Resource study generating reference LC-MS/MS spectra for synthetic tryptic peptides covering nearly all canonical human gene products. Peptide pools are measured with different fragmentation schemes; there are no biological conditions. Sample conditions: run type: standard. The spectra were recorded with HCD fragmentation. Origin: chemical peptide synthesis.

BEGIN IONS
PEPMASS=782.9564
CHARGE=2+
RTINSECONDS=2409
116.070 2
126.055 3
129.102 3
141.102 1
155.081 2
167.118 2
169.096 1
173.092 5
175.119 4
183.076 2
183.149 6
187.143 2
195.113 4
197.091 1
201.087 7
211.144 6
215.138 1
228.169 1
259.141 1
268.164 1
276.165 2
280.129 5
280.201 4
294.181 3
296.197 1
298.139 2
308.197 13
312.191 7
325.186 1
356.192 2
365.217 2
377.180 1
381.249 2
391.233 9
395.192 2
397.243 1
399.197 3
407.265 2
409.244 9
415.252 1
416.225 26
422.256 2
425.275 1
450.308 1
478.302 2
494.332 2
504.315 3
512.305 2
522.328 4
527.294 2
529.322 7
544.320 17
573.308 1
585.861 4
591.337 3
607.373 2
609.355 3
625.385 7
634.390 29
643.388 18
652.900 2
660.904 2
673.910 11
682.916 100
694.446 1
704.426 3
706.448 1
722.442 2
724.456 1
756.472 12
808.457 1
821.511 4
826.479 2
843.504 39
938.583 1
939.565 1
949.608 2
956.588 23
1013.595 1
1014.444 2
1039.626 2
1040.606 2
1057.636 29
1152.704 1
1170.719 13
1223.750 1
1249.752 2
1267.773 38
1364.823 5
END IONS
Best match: EAPPLTLSLVKPSGR - 0.99
Modifications: none; Theoretical neutral mass: 1563.8984 Da; Precursor error: -0.1 ppm; Bonds covered: 11 of 14; Neutral mass: 1563.898 Da; Order not shown by the fragments: E1-A2, P12-G14
Interpreted peaks:
141.102: int AP-CO
167.118: int PP-CO
169.096: int AP
173.092: a2
175.119: y1
183.076: b2-H2O
183.149: int PL-CO
187.143: int LT-CO
195.113: int PP
201.087: b2
211.144: int PL
215.138: int LT
228.169: int VK
280.129: b3-H2O
294.181: int PLT-H2O
298.139: b3
308.197: int PPL
312.191: int PLT
377.180: b4-H2O
395.192: b4
399.197: y4-NH3
409.244: int PPLT
415.252: int LTLS
416.225: y4
422.256: y8^2+
425.275: int PLTL
512.305: int PLTLS
522.328: int PPLTL
527.294: y5-NH3
529.322: y10^2+
544.320: y5
585.861: y11^2+
609.355: int PPLTLS
634.390: y12^2+
643.388: y6
673.910: y13-H2O^2+
682.916: y13^2+
756.472: y7
826.479: y8-NH3
843.504: y8
938.583: y9-H2O
939.565: y9-NH3
956.588: y9
1039.626: y10-H2O
1040.606: y10-NH3
1057.636: y10
1152.704: y11-H2O
1170.719: y11
1249.752: y12-H2O
1267.773: y12
1364.823: y13